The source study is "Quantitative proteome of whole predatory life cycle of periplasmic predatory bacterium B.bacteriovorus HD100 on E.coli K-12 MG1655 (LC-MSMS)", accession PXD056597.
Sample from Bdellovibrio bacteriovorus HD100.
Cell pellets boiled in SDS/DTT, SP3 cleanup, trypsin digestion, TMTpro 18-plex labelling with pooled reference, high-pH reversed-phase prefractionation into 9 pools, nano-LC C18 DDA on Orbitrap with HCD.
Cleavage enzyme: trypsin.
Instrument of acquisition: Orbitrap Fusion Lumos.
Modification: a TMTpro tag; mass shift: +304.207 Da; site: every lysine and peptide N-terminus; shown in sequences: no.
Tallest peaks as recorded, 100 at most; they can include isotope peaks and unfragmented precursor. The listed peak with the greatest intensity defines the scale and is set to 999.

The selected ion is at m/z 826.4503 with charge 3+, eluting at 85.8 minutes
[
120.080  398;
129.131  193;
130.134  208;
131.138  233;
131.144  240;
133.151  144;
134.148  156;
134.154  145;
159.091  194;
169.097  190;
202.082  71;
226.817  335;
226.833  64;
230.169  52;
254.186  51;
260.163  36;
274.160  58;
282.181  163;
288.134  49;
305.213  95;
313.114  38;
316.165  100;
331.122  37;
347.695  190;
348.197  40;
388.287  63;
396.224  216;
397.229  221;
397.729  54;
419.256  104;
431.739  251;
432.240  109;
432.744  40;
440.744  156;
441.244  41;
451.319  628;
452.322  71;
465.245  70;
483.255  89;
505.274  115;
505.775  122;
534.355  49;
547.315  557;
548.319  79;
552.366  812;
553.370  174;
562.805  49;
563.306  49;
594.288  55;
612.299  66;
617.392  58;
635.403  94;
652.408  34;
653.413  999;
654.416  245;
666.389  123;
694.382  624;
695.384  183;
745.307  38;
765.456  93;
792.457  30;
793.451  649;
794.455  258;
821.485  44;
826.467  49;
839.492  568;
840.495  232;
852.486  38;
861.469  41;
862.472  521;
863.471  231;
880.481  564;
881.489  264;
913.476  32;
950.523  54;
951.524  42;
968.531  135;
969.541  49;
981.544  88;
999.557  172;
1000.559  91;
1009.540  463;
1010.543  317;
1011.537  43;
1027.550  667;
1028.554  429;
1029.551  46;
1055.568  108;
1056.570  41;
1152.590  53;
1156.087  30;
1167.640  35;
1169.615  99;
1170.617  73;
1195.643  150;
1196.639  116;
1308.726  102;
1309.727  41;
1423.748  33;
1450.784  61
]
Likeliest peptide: NQFVSFPALNSEWTTK [firm, 99%]
Formula: C102[13C]14H175N23[15N]4O32
Calculated monoisotopic mass: 2476.3248 Da
Precursor error: +1.7 ppm
Share of listed intensity explained: 84%
Bond coverage: 14 of 15
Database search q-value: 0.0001
Residues the ladder does not order: P7-A8
Annotation: imm(F) = 120.080; reporter = 129.131; reporter = 130.134; reporter = 131.138; reporter = 131.144; reporter = 133.151; reporter = 134.148; reporter = 134.154; imm(W) = 159.091; internal-PA = 169.097; internal-NS = 202.082; internal-PAL = 282.181; internal-WT = 288.134; intact tag = 305.213; internal-NSE-H2O = 313.114; internal-FPA = 316.165; internal-NSE = 331.122; internal-PALN = 396.224; b1 = 419.256; y1 = 451.319; y1 iso1 = 452.322; internal-PALNS = 483.255; y2-H2O = 534.355; b2 = 547.315; b2 iso1 = 548.319; y2 = 552.366; y2 iso1 = 553.370; internal-PALNSE = 612.299; y3-H2O = 635.403; y3 = 653.413; y3 iso1 = 654.416; a3 = 666.389; b3 = 694.382; b3 iso1 = 695.384; a4 = 765.456; b4 = 793.451; b4 iso1 = 794.455; y4-H2O = 821.485; y4 = 839.492; y4 iso1 = 840.495; a5 = 852.486; b5-H2O = 862.472; b5-H2O iso1 = 863.471; b5 = 880.481; b5 iso1 = 881.489; y5-H2O = 950.523; y5-H2O iso1 = 951.524; y5 = 968.531; y5 iso1 = 969.541; a6 = 999.557; a6 iso1 = 1000.559; b6-H2O = 1009.540; b6-H2O iso1 = 1010.543; b6 = 1027.550; b6 iso1 = 1028.554; b6 iso2 = 1029.551; y6 = 1055.568; y6 iso1 = 1056.570; y7-NH3 = 1152.590; a8 = 1167.640; y7 = 1169.615; y7 iso1 = 1170.617; b8 = 1195.643; b8 iso1 = 1196.639; b9 = 1308.726; b9 iso1 = 1309.727; y10 = 1450.784